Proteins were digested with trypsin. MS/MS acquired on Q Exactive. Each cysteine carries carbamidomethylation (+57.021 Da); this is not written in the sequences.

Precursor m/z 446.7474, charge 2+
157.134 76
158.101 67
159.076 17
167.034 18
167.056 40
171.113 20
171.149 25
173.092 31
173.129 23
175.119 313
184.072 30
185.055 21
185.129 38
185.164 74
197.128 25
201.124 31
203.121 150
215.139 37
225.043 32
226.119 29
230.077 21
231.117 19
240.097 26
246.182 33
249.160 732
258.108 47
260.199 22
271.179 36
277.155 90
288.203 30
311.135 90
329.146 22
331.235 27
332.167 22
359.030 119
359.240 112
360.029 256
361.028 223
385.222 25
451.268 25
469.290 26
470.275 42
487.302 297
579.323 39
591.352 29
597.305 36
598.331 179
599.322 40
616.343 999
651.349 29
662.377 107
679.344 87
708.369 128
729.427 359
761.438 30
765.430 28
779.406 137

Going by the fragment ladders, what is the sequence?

The precursor, m/z 446.7474 with charge state 2+, has neutral mass 891.480 Da.

Starting from water plus a proton (19.018), the y series reads from the C-terminus:
y1 175.119: +156.101 = R
y2 288.203: +113.084 = L/I
y3 359.240: +71.037 = A
y4 487.302: +128.062 = Q
y5 616.343: +129.041 = E
y6 729.427: +113.084 = L/I
Step from the last y ion to MH+: 163.06 = Y

The peptide matched here is YLEQALR; its mass is calculated as 891.481 Da. The ladders do not distinguish L from I.

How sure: 0.99
Fragment assignments: {"157.134": "internal AL-CO", "175.119": "y1", "185.129": "internal AL", "240.097": "internal EQ-H2O", "249.160": "a2", "258.108": "internal EQ", "271.179": "y2-NH3", "277.155": "b2", "288.203": "y2", "311.135": "internal EQA-H2O", "329.146": "internal EQA", "359.240": "y3", "469.290": "y4-H2O", "470.275": "y4-NH3", "487.302": "y4", "598.331": "y5-H2O", "599.322": "y5-NH3", "616.343": "y5", "729.427": "y6"}